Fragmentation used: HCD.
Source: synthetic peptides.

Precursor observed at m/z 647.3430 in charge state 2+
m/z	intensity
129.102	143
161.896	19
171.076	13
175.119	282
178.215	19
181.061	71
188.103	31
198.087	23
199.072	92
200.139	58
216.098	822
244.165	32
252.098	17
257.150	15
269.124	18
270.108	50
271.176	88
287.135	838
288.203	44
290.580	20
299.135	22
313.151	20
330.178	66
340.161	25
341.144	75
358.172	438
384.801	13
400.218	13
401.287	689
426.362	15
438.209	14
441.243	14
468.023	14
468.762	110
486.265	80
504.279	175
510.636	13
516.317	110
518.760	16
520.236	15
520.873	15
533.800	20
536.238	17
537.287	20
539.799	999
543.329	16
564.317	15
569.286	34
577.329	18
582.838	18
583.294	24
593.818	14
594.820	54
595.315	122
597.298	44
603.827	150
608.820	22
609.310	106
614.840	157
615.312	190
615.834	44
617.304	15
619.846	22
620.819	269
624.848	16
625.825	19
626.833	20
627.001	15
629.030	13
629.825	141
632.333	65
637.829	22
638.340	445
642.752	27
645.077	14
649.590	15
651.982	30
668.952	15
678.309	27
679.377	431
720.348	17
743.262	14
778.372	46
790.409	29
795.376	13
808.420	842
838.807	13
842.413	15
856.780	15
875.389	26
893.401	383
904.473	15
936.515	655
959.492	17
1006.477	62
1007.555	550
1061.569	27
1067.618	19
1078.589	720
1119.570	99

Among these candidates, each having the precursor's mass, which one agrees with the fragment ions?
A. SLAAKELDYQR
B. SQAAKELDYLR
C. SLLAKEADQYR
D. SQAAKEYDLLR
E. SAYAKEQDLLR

D fits best.

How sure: 99%
Assigned peaks:
  175.119 y(1)
  188.103 a(2)
  198.087 b(2)-H2O
  199.072 b(2)-NH3
  200.139 internal AK
  216.098 b(2)
  269.124 b(3)-H2O
  270.108 b(3)-NH3
  271.176 y(2)-NH3
  287.135 b(3)
  288.203 y(2)
  330.178 a(4)
  340.161 b(4)-H2O
  341.144 b(4)-NH3
  358.172 b(4)
  400.218 internal AAKE
  401.287 y(3)
  468.762 y(7)^2
  486.265 b(5)
  504.279 y(8)^2
  516.317 y(4)
  536.238 internal KEYD
  539.799 y(9)^2
  594.820 y(10)-H2O^2
  595.315 y(10)-NH3^2
  597.298 b(6)-H2O
  603.827 y(10)^2
  615.312 b(6)
  638.340 precursor-H2O^2
  679.377 y(5)
  778.372 b(7)
  790.409 y(6)-H2O
  808.420 y(6)
  875.389 b(8)-H2O
  893.401 b(8)
  936.515 y(7)
  1006.477 b(9)
  1007.555 y(8)
  1061.569 y(9)-NH3
  1078.589 y(9)
  1119.570 b(10)